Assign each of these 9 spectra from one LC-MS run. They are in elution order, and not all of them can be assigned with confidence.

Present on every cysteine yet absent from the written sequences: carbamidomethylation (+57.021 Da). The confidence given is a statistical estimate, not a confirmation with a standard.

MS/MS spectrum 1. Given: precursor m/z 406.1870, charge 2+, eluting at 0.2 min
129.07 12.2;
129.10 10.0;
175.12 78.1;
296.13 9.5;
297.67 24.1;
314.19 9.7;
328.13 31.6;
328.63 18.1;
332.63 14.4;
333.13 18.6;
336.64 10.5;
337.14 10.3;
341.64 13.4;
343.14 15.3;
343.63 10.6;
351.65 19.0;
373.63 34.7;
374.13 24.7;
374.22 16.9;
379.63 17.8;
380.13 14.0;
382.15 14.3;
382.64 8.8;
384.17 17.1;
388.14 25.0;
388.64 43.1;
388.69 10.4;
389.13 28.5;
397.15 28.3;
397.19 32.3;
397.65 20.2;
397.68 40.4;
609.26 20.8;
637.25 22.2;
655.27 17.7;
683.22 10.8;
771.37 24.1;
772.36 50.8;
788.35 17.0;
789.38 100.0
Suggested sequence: no confident match

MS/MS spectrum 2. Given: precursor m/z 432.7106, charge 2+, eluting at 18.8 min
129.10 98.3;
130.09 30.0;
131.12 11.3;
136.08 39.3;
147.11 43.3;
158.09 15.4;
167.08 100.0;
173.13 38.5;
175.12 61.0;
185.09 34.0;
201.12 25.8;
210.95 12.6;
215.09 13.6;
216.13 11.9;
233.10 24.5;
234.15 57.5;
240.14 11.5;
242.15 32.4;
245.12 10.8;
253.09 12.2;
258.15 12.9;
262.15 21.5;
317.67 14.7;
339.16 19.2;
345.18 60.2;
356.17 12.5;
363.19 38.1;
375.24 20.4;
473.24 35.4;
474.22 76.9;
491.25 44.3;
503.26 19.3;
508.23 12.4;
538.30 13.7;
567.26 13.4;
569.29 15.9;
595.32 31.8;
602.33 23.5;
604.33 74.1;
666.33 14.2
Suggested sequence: EMLQQ(+0.98)SK
Confidence: high
Runners-up: none in contention
Chemical formula: C35H61N9O14S
Error: +0.9 ppm
Stretches of unproven order: E1-M2
Identified fragments:
129.10 98.3 [y1-H2O+];
130.09 30.0 [y1-NH3+];
131.12 11.3 [?];
136.08 39.3 [?];
147.11 43.3 [y1+];
158.09 15.4 [?];
167.08 100.0 [?];
173.13 38.5 [?];
175.12 61.0 [?];
185.09 34.0 [?];
201.12 25.8 [?];
210.95 12.6 [?];
215.09 13.6 [?];
216.13 11.9 [y2-H2O+];
233.10 24.5 [a2+];
234.15 57.5 [y2+];
240.14 11.5 [?];
242.15 32.4 [LQ internal];
245.12 10.8 [?];
253.09 12.2 [?];
258.15 12.9 [?];
262.15 21.5 [?];
317.67 14.7 [?];
339.16 19.2 [?];
345.18 60.2 [y3-H2O+];
356.17 12.5 [b3-H2O+];
363.19 38.1 [y3+];
375.24 20.4 [?];
473.24 35.4 [y4-H2O+];
474.22 76.9 [y4-NH3+];
491.25 44.3 [y4+];
503.26 19.3 [?];
508.23 12.4 [?];
538.30 13.7 [?];
567.26 13.4 [?];
569.29 15.9 [?];
595.32 31.8 [?];
602.33 23.5 [?];
604.33 74.1 [y5+];
666.33 14.2 [?]

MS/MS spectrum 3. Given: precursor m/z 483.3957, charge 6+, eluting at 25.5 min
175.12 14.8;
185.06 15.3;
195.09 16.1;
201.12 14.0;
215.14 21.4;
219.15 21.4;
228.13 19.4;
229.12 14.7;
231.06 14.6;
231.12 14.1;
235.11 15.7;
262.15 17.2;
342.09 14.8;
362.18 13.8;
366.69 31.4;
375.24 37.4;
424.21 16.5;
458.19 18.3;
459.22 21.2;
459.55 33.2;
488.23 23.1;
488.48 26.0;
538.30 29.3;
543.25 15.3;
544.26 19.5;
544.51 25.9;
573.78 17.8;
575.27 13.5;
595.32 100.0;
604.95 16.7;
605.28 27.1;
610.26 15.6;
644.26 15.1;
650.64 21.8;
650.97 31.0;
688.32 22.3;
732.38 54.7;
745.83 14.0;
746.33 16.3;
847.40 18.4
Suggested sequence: VQDDFVEIHGKHN(+0.98)ERQDDHGYISR
Confidence: fairly high
Runners-up: VQDDFVEIHGKHNERQ(+0.98)DDHGYISR [very low]
Chemical formula: C123H183N39O43
Error: -0.9 ppm
Protein: Alpha-crystallin A chain (CRYAA, P02489)
Position in protein: 89-112
Species: Homo sapiens
Stretches of unproven order: V1-Q2, F5-I8, G10-K11, E14-D17
Identified fragments (best match):
175.12 14.8 [y1+];
185.06 15.3 [?];
195.09 16.1 [HG internal];
201.12 14.0 [IS internal];
215.14 21.4 [?];
219.15 21.4 [?];
228.13 19.4 [b2+];
229.12 14.7 [VE internal];
231.06 14.6 [DD internal];
231.12 14.1 [?];
235.11 15.7 [?];
262.15 17.2 [y2+];
342.09 14.8 [?];
362.18 13.8 [?];
366.69 31.4 [y6++];
375.24 37.4 [y3+];
424.21 16.5 [y7++];
458.19 18.3 [b4+];
459.22 21.2 [y11+++];
459.55 33.2 [?];
488.23 23.1 [?];
488.48 26.0 [?];
538.30 29.3 [y4+];
543.25 15.3 [y13+++];
544.26 19.5 [?];
544.51 25.9 [?];
573.78 17.8 [?];
575.27 13.5 [?];
595.32 100.0 [y5+];
604.95 16.7 [y15+++];
605.28 27.1 [?];
610.26 15.6 [?];
644.26 15.1 [?];
650.64 21.8 [y16+++];
650.97 31.0 [y16+++ isotope];
688.32 22.3 [y11++];
732.38 54.7 [y6+];
745.83 14.0 [y12++];
746.33 16.3 [y12++ isotope];
847.40 18.4 [y7+]

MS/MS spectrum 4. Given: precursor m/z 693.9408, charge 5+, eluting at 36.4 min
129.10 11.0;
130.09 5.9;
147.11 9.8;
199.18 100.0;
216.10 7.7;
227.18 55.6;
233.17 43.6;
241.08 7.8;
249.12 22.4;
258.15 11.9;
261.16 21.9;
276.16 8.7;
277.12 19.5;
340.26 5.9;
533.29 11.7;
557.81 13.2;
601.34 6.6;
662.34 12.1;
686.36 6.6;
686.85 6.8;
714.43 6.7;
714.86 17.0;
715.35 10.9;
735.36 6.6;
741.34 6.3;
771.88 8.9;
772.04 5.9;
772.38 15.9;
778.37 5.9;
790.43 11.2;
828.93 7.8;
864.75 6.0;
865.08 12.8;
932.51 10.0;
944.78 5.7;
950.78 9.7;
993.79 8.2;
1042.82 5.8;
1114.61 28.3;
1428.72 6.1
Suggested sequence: IIIFEQENFQGHSHELN(+0.98)GPCPNLKETGVEK
Confidence: fairly high
Runners-up: none in contention
Chemical formula: C152H233N41O50S
Error: +0.2 ppm
Protein: Beta-crystallin B2 (CRYBB2, P43320)
Position in protein: 19-48
Species: Homo sapiens
Stretches of unproven order: Q6-E7, N8-Q10, G11-S13, H14-E15, L16-N17, P19-C20, P21-L23, T26-V28
Identified fragments:
129.10 11.0 [y1-H2O+];
130.09 5.9 [y1-NH3+];
147.11 9.8 [y1+];
199.18 100.0 [a2+];
216.10 7.7 [?];
227.18 55.6 [b2+];
233.17 43.6 [IF-CO internal];
241.08 7.8 [?];
249.12 22.4 [FE-CO internal];
258.15 11.9 [y2-H2O+];
261.16 21.9 [IF internal];
276.16 8.7 [y2+];
277.12 19.5 [FE internal];
340.26 5.9 [b3+];
533.29 11.7 [y5+];
557.81 13.2 [y10++];
601.34 6.6 [?];
662.34 12.1 [y6+];
686.36 6.6 [y12++];
686.85 6.8 [?];
714.43 6.7 [?];
714.86 17.0 [y13++];
715.35 10.9 [?];
735.36 6.6 [y20+++];
741.34 6.3 [?];
771.88 8.9 [?];
772.04 5.9 [?];
772.38 15.9 [b13++];
778.37 5.9 [?];
790.43 11.2 [y7+];
828.93 7.8 [y15++];
864.75 6.0 [?];
865.08 12.8 [y23+++];
932.51 10.0 [?];
944.78 5.7 [?];
950.78 9.7 [y25+++];
993.79 8.2 [y26+++];
1042.82 5.8 [y27+++];
1114.61 28.3 [y10+];
1428.72 6.1 [y13+]

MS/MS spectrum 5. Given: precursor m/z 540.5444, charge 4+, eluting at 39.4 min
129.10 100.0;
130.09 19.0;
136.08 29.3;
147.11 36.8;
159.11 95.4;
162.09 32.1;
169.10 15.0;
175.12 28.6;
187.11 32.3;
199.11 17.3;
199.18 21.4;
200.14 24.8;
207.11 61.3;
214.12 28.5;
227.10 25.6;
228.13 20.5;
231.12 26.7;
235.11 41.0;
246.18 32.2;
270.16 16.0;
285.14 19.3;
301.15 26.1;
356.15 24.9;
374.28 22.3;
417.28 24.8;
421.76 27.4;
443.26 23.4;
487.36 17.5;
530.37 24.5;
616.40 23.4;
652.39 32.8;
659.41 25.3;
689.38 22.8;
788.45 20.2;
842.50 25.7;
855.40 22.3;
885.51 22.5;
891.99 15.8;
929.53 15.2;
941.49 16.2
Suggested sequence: FSVNLDVK(+43.01)HFSPEELKVK
Confidence: very low
Runners-up: FSVNLDVKHFSPEELK(+43.01)VK [very low]; (+43.01)-FSVNLDVKHFSPEELKVK [very low]
Identified fragments (best match):
129.10 100.0 [y1-H2O+];
130.09 19.0 [y1-NH3+];
136.08 29.3 [?];
147.11 36.8 [y1+];
159.11 95.4 [?];
162.09 32.1 [?];
169.10 15.0 [?];
175.12 28.6 [?];
187.11 32.3 [?];
199.11 17.3 [?];
199.18 21.4 [?];
200.14 24.8 [?];
207.11 61.3 [a2+];
214.12 28.5 [?];
227.10 25.6 [?];
228.13 20.5 [?];
231.12 26.7 [?];
235.11 41.0 [b2+];
246.18 32.2 [y2+];
270.16 16.0 [?];
285.14 19.3 [?];
301.15 26.1 [SVN internal];
356.15 24.9 [PEE internal];
374.28 22.3 [y3+];
417.28 24.8 [?];
421.76 27.4 [y7++];
443.26 23.4 [?];
487.36 17.5 [y4+];
530.37 24.5 [?];
616.40 23.4 [y5+];
652.39 32.8 [?];
659.41 25.3 [?];
689.38 22.8 [?];
788.45 20.2 [?];
842.50 25.7 [y7+];
855.40 22.3 [?];
885.51 22.5 [?];
891.99 15.8 [?];
929.53 15.2 [y8+];
941.49 16.2 [?]

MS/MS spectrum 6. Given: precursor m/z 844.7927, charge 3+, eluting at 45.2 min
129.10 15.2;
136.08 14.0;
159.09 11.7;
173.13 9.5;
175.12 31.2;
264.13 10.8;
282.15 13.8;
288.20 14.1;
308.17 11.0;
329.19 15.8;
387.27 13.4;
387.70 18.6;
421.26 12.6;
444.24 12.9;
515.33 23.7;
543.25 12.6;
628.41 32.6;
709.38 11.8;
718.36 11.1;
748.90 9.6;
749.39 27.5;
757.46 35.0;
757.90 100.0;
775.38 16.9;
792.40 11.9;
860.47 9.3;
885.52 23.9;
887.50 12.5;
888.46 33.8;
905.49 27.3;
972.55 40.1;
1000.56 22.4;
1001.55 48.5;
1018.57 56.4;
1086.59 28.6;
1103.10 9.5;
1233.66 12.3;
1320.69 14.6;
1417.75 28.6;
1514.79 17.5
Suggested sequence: QQLN(+0.98)IHGLLPPSFNSQEIQVLR
Confidence: low
Runners-up: QQ(+0.98)LNIHGLLPPSFNSQEIQVLR [low]
Protein: NADP-dependent malic enzyme (ME1, P48163)
Position in protein: 36-57
Species: Homo sapiens
Identified fragments (best match):
129.10 15.2 [?];
136.08 14.0 [?];
159.09 11.7 [?];
173.13 9.5 [?];
175.12 31.2 [y1+];
264.13 10.8 [PPS-H2O internal];
282.15 13.8 [PPS internal];
288.20 14.1 [y2+];
308.17 11.0 [IHG internal];
329.19 15.8 [?];
387.27 13.4 [y3+];
387.70 18.6 [b7-H2O++];
421.26 12.6 [IHGL internal];
444.24 12.9 [b8-H2O++];
515.33 23.7 [y4+];
543.25 12.6 [PPSFN internal];
628.41 32.6 [y5+];
709.38 11.8 [y12++];
718.36 11.1 [b6-NH3+];
748.90 9.6 [y13-H2O++];
749.39 27.5 [y13-NH3++];
757.46 35.0 [y6+];
757.90 100.0 [y13++];
775.38 16.9 [b7-NH3+];
792.40 11.9 [b7+];
860.47 9.3 [?];
885.52 23.9 [y7+];
887.50 12.5 [?];
888.46 33.8 [b16++];
905.49 27.3 [b8+];
972.55 40.1 [y8+];
1000.56 22.4 [b9-H2O+];
1001.55 48.5 [b9-NH3+];
1018.57 56.4 [b9+];
1086.59 28.6 [y9+];
1103.10 9.5 [?];
1233.66 12.3 [y10+];
1320.69 14.6 [y11+];
1417.75 28.6 [y12+];
1514.79 17.5 [y13+]

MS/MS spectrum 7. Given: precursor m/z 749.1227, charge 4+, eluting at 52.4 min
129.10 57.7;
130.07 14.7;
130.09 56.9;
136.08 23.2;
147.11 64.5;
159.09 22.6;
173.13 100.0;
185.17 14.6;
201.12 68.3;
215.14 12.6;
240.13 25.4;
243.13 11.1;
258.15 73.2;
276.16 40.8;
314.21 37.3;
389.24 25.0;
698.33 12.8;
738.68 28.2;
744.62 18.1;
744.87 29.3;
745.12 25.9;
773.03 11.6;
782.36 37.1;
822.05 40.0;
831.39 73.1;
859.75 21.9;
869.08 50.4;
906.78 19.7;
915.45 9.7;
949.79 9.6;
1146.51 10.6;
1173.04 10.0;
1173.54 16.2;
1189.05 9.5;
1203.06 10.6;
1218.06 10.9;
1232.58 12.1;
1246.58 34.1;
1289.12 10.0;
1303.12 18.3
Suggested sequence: SIIVSAGPWVAFEQSNFRGEMFILEK, carrying a potassium ion in place of a proton (+37.956 Da) at an undetermined site
Confidence: low
Runners-up: none in contention
Identified fragments:
129.10 57.7 [y1-H2O+];
130.07 14.7 [?];
130.09 56.9 [y1-NH3+];
136.08 23.2 [?];
147.11 64.5 [y1+];
159.09 22.6 [imm. W];
173.13 100.0 [a2+];
185.17 14.6 [?];
201.12 68.3 [b2+];
215.14 12.6 [LE-CO internal];
240.13 25.4 [?];
243.13 11.1 [LE internal];
258.15 73.2 [y2-H2O+];
276.16 40.8 [y2+];
314.21 37.3 [b3+];
389.24 25.0 [y3+];
698.33 12.8 [?];
738.68 28.2 [?];
744.62 18.1 [precursor-H2O++++];
744.87 29.3 [precursor-NH3++++];
745.12 25.9 [precursor-NH3++++ isotope];
773.03 11.6 [?];
782.36 37.1 [?];
822.05 40.0 [?];
831.39 73.1 [?];
859.75 21.9 [?];
869.08 50.4 [?];
906.78 19.7 [?];
915.45 9.7 [?];
949.79 9.6 [?];
1146.51 10.6 [?];
1173.04 10.0 [b21++];
1173.54 16.2 [b21++ isotope];
1189.05 9.5 [?];
1203.06 10.6 [y20-H2O++];
1218.06 10.9 [?];
1232.58 12.1 [?];
1246.58 34.1 [b22++];
1289.12 10.0 [?];
1303.12 18.3 [b23++]

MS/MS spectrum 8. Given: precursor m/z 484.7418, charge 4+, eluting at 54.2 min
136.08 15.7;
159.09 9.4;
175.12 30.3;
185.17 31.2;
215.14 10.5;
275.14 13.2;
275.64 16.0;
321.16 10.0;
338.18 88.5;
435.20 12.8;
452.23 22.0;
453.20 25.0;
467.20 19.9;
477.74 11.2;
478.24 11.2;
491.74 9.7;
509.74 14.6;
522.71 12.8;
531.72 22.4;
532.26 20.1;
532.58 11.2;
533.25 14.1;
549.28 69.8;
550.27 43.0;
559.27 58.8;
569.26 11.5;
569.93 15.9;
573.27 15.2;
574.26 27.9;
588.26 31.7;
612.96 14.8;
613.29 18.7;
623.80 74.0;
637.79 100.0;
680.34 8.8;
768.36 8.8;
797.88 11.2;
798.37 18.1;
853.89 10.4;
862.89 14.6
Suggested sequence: VLEGVWIFYELPNYR + a potassium ion in place of a proton (+37.956 Da) (site open)
Confidence: low
Runners-up: none in contention
Identified fragments:
136.08 15.7 [imm. Y];
159.09 9.4 [imm. W];
175.12 30.3 [y1+];
185.17 31.2 [a2+];
215.14 10.5 [?];
275.14 13.2 [y4++];
275.64 16.0 [?];
321.16 10.0 [y2-NH3+];
338.18 88.5 [y2+];
435.20 12.8 [y3-NH3+];
452.23 22.0 [y3+];
453.20 25.0 [?];
467.20 19.9 [?];
477.74 11.2 [?];
478.24 11.2 [?];
491.74 9.7 [?];
509.74 14.6 [?];
522.71 12.8 [?];
531.72 22.4 [?];
532.26 20.1 [y4-NH3+];
532.58 11.2 [?];
533.25 14.1 [?];
549.28 69.8 [y4+];
550.27 43.0 [?];
559.27 58.8 [?];
569.26 11.5 [?];
569.93 15.9 [?];
573.27 15.2 [?];
574.26 27.9 [?];
588.26 31.7 [?];
612.96 14.8 [?];
613.29 18.7 [?];
623.80 74.0 [?];
637.79 100.0 [?];
680.34 8.8 [?];
768.36 8.8 [?];
797.88 11.2 [y12++];
798.37 18.1 [y12++ isotope];
853.89 10.4 [y13-NH3++];
862.89 14.6 [?]

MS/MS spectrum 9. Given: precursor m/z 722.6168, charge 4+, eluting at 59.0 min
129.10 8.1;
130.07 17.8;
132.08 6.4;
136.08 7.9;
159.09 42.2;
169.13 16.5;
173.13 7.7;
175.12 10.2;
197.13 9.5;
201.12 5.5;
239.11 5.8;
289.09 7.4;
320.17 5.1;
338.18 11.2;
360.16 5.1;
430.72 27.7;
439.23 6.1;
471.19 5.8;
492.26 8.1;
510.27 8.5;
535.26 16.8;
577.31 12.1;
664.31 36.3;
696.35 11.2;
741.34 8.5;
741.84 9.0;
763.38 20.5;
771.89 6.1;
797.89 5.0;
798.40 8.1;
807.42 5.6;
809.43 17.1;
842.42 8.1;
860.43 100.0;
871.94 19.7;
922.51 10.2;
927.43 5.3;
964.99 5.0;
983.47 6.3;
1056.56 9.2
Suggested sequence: unknown

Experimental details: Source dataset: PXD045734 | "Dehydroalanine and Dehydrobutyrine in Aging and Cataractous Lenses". The sample derives from Homo sapiens. Recorded for this sample: material: lens fiber cells; extract: urea-soluble fraction. Enzyme used for proteolysis: trypsin. Instrument: Q Exactive; fragmentation: HCD.